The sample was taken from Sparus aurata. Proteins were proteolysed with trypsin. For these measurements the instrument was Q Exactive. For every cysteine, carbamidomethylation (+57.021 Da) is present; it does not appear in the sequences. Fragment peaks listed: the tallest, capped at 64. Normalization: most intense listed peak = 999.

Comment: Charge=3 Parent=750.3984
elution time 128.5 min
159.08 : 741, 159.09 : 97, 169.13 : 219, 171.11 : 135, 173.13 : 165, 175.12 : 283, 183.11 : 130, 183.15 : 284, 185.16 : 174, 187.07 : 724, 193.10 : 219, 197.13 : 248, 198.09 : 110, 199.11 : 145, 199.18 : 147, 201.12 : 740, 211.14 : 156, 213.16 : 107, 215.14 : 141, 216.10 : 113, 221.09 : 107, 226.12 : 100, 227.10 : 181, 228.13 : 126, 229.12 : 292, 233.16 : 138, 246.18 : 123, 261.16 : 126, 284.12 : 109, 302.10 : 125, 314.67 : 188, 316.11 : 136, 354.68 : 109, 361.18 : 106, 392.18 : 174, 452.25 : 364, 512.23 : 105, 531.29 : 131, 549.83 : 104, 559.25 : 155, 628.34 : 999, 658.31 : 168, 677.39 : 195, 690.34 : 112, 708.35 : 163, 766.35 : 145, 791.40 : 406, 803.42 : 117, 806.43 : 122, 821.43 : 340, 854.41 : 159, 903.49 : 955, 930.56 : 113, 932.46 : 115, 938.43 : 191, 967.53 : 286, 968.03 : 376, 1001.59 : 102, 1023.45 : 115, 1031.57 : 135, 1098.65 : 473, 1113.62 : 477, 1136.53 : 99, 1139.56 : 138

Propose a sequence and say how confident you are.
DAEPVICHTLPLPEGFQVVK (90%)

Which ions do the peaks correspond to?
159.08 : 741 [a2], 159.09 : 97 [unknown], 169.13 : 219 [unknown], 171.11 : 135 [unknown], 173.13 : 165 [y3^2], 175.12 : 283 [unknown], 183.11 : 130 [unknown], 183.15 : 284 [unknown], 185.16 : 174 [unknown], 187.07 : 724 [b2], 193.10 : 219 [unknown], 197.13 : 248 [unknown], 198.09 : 110 [unknown], 199.11 : 145 [unknown], 199.18 : 147 [unknown], 201.12 : 740 [unknown], 211.14 : 156 [unknown], 213.16 : 107 [unknown], 215.14 : 141 [unknown], 216.10 : 113 [unknown], 221.09 : 107 [unknown], 226.12 : 100 [unknown], 227.10 : 181 [unknown], 228.13 : 126 [unknown], 229.12 : 292 [unknown], 233.16 : 138 [unknown], 246.18 : 123 [y2], 261.16 : 126 [unknown], 284.12 : 109 [int. PEG], 302.10 : 125 [unknown], 314.67 : 188 [unknown], 316.11 : 136 [b3], 354.68 : 109 [unknown], 361.18 : 106 [unknown], 392.18 : 174 [unknown], 452.25 : 364 [y8^2], 512.23 : 105 [b5], 531.29 : 131 [unknown], 549.83 : 104 [unknown], 559.25 : 155 [int. PEGFQ], 628.34 : 999 [unknown], 658.31 : 168 [int. PEGFQV], 677.39 : 195 [y6], 690.34 : 112 [unknown], 708.35 : 163 [int. PVICHT], 766.35 : 145 [unknown], 791.40 : 406 [unknown], 803.42 : 117 [unknown], 806.43 : 122 [y7], 821.43 : 340 [unknown], 854.41 : 159 [unknown], 903.49 : 955 [y8], 930.56 : 113 [unknown], 932.46 : 115 [unknown], 938.43 : 191 [unknown], 967.53 : 286 [y17^2], 968.03 : 376 [y17^2 M+1], 1001.59 : 102 [unknown], 1023.45 : 115 [b9], 1031.57 : 135 [unknown], 1098.65 : 473 [unknown], 1113.62 : 477 [y10], 1136.53 : 99 [b10], 1139.56 : 138 [unknown]

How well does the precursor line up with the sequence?
Since the calculated m/z is 750.3927, the error works out to +7.6 ppm.